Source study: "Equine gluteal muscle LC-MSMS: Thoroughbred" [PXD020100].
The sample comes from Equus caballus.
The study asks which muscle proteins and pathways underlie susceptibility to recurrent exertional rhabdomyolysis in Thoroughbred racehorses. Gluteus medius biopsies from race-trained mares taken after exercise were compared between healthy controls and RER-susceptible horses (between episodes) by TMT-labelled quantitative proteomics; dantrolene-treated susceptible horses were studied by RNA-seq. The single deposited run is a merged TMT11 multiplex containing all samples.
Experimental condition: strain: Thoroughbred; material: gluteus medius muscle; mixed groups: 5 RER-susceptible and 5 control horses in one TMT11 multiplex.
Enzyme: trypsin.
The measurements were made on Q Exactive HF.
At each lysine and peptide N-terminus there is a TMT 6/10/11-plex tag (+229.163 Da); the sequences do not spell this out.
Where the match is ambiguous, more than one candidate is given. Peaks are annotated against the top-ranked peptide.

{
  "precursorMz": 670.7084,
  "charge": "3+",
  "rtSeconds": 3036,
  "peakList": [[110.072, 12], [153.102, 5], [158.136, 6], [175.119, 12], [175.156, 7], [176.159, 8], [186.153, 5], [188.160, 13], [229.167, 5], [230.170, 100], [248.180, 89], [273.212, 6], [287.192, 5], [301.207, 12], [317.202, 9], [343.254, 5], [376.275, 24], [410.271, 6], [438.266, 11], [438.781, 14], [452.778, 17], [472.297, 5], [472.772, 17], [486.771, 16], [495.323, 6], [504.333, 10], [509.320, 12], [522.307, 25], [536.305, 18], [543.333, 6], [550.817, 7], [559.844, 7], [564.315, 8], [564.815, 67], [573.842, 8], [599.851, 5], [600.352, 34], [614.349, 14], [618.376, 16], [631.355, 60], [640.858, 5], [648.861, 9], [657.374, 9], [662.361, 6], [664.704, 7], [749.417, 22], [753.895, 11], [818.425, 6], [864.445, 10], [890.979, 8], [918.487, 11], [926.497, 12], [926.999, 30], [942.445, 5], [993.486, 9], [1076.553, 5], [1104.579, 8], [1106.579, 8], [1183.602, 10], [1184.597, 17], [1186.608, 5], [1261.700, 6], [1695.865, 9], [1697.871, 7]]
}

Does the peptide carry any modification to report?
No modifications to list.

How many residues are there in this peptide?
Residues: 11.

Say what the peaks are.
tag ion 230.170 | b7++ 631.355 | y1 376.275 | y4 749.417 | b4++ 452.778 | y3 618.376 | b5++ 509.320 | b9++ 753.895 | y2 504.333 | y5 864.445 | y6 993.486 | b1 317.202 | y7 1106.579 | b6++ 573.842 | prec-H2O+++ 664.704 | b7 1261.700

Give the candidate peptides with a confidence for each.
STKELEDMNQK - 99%